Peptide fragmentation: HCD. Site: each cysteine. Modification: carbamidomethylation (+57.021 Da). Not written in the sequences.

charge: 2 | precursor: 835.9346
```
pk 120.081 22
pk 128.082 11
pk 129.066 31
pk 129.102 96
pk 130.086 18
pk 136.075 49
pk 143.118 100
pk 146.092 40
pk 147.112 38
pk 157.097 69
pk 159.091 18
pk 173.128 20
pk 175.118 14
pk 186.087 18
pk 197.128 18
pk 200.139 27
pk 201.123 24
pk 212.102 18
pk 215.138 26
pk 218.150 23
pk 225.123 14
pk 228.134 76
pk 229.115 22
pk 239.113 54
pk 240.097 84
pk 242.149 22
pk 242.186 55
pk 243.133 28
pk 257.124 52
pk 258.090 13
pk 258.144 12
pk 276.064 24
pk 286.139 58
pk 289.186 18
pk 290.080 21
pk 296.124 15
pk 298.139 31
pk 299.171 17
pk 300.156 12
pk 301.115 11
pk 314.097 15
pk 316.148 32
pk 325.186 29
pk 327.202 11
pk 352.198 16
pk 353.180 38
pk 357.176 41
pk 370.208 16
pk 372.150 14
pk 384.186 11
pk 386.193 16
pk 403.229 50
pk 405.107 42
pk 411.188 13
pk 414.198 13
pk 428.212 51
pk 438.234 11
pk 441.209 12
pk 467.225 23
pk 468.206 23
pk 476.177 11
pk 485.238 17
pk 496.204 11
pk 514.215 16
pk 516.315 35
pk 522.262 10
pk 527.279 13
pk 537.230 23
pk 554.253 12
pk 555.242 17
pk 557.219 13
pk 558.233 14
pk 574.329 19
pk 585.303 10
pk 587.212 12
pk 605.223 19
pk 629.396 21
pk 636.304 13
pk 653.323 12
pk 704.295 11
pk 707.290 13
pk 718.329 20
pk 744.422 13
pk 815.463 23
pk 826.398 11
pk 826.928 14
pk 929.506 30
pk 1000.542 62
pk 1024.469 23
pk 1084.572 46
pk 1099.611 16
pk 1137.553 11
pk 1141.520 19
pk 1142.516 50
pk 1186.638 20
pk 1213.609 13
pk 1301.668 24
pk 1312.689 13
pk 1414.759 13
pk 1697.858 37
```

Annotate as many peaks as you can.
129.102  y1-H2O
240.097  b2-NH3
1000.542  y10
239.113  b2-H2O
257.124  b2
403.229  y4
357.176  int QID
353.180  b3-NH3
147.112  y1
516.315  y5
316.148  int IDS
298.139  int IDS-H2O
929.506  y9
200.139  y2-H2O
1301.668  y13
201.123  y2-NH3
467.225  b4-H2O
218.150  y2
815.463  y8
1024.469  b10-H2O
468.206  b4-NH3
629.396  y6
1186.638  y12
130.086  y1-NH3
289.186  y3
485.238  b4
299.171  int INA
555.242  b5-NH3
370.208  b3
352.198  b3-H2O
1099.611  y11
826.928  precursor-H2O++
372.150  int ANAD
744.422  y7
1414.759  y14
414.198  int NADI
300.156  int ADI
653.323  b6-H2O
554.253  b5-H2O
258.144  int SVA
1137.553  b11-H2O
301.115  int NAD

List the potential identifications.
QQIDSVANADIINAAK
Posterior probability: 99%
Probable second peptide in the scan: GVELEPTDQDFYQK/2 at m/z 834.89, with b2 157.097, b3 286.139, y3 438.234, y4 585.303, y9 1141.520